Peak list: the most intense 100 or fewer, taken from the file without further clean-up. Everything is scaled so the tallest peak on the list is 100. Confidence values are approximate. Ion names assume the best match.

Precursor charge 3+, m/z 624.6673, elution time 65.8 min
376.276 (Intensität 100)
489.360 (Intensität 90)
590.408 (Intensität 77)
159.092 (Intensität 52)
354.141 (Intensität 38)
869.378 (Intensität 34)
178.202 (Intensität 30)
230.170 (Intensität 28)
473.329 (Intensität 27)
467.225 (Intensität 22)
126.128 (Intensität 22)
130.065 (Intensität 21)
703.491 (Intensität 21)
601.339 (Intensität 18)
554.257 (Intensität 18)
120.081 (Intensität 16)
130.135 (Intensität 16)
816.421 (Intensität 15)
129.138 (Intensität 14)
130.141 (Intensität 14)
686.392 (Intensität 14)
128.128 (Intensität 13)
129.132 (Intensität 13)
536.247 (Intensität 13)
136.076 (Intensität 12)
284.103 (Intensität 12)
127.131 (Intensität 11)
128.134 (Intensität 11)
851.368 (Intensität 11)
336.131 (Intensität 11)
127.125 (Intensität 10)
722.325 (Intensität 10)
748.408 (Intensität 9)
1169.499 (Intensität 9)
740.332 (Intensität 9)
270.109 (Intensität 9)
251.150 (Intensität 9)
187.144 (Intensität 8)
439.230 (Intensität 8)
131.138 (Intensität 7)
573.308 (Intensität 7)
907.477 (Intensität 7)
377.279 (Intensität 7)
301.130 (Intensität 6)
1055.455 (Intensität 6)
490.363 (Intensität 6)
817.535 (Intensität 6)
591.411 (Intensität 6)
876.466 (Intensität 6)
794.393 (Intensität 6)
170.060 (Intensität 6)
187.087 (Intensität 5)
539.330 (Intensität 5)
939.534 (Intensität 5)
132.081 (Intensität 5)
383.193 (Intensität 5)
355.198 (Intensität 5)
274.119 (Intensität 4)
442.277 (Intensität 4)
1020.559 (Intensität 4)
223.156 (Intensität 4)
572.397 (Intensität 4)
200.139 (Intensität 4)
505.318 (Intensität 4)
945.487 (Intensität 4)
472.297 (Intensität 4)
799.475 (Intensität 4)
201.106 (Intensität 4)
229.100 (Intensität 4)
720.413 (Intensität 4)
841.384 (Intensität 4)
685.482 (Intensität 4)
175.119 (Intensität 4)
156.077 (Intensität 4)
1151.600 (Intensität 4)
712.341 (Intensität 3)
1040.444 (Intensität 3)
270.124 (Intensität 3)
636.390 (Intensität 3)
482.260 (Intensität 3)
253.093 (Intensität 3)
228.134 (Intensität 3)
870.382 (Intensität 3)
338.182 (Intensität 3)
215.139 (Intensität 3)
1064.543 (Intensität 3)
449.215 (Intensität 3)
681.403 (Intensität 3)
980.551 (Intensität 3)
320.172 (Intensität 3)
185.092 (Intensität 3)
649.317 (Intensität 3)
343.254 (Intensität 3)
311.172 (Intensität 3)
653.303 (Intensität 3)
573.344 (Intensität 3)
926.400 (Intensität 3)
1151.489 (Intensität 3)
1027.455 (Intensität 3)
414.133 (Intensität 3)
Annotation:
ion	m/z
y1 +K(tmt)	376.276
y2 +I	489.360
y3 +T	590.408
y4 +L	703.491
y5 +N	817.535
b3 +TDH	354.141
b4 +L	467.225
b5 +S	554.257
b6 +W	740.332
b7 +E	869.378
b8 +W	1055.455
b9 +N	1169.499
y3-18	572.397
y4-18	685.482
b3-18	336.131
b4-18	449.215
b5-18	536.247
b6-18	722.325
b7-18	851.368
b9-18	1151.489
a4	439.230
a6	712.341
a7	841.384
internal-LT-28	187.144
internal-NL-28	200.139
internal-LT	215.139
internal-HL-28	223.156
internal-NL	228.134
internal-HL	251.150
internal-DH	253.093
internal-SW	274.119
internal-WN	301.130
internal-HLS-18	320.172
internal-HLS	338.182
Imm-W	159.092
tag ion	230.170
tag reporter	126.128
tag reporter	127.125
tag reporter	127.131
tag reporter	128.128
tag reporter	128.134
tag reporter	129.132
tag reporter	129.138
tag reporter	130.135
tag reporter	130.141
tag reporter	131.138
y1 M+1	377.279
y2 M+1	490.363
y3 M+1	591.411
b7 M+1	870.382
Ranked matches:
* TDHLSWEWNLTIK(tmt): 0.99
Theoretical neutral mass: 1870.9780 Da
Intensity explained: 70%
Bonds covered: 10 of 12
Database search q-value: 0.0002
Organism: Mus musculus
Residues the ladder does not order: T1-H3

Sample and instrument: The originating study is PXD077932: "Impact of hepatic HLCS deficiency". Organism: Mus musculus. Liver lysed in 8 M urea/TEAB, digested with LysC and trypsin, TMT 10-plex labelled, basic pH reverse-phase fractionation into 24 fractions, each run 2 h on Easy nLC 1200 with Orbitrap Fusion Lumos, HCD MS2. Experimental condition: run type: fraction series; material: liver; genotype: Hlcs floxed; time: 24 h fasted; tmt mix: eGFP-injected control and iCre-injected Hlcs liver knockout; fraction: 4. Proteins were cut into peptides with trypsin. Which instrument and fragmentation? Orbitrap Fusion Lumos and HCD.